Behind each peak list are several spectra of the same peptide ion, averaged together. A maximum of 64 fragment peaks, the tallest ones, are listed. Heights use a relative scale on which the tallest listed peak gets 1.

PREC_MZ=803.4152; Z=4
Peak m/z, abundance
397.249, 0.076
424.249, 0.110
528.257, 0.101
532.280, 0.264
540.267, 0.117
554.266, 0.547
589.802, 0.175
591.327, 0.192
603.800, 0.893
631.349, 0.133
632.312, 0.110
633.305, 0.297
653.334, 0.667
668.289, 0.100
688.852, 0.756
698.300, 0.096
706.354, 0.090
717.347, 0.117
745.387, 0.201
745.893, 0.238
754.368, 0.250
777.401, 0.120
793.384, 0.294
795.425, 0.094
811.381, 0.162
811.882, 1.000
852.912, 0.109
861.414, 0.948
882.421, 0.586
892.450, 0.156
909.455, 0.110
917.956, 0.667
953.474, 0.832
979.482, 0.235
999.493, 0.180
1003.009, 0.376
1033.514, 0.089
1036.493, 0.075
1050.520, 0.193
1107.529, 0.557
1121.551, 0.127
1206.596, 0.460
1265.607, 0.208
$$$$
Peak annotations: 397.249 = y3 +HLK; 591.327 = y5 +GH; 706.354 = y6 +D; 793.384 = y7 +S; 892.450 = y8 +V; 1050.520 = y10 +AS; 1121.551 = y11 +A; 1265.607 = y13 +GS; 633.305 = y13 2+; 754.368 = y15 2+ +EI; 811.882 = y16 2+ +D; 861.414 = y17 2+ +V; 917.956 = y18 2+ +L; 953.474 = y19 2+ +A; 1003.009 = y20 2+ +V; 999.493 = y31 3+; 698.300 = b7; 811.381 = b8 +I; 882.421 = b9 +A; 1036.493 = b11 +PG; 1107.529 = b12 +A; 554.266 = b12 2+; 1206.596 = b13 +V; 603.800 = b13 2+; 653.334 = b14 2+ +V; 688.852 = b15 2+ +A; 745.387 = b16 2+ +L; 424.249 = int. PGAVV; 745.893 = b16 2+ iso1
Matches:
1. LTSGSDHIAPGAVVALVDEIGSAASVSDGHHLK | 0.99
Modifications: none
Residues the ladder does not order: L1-T2, S3-H7, P10-G11, E19-I20, G21-S22, A24-S25, G29-H30, H31-K33

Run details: Taxon: Zea mays. Fragmentation method: CID.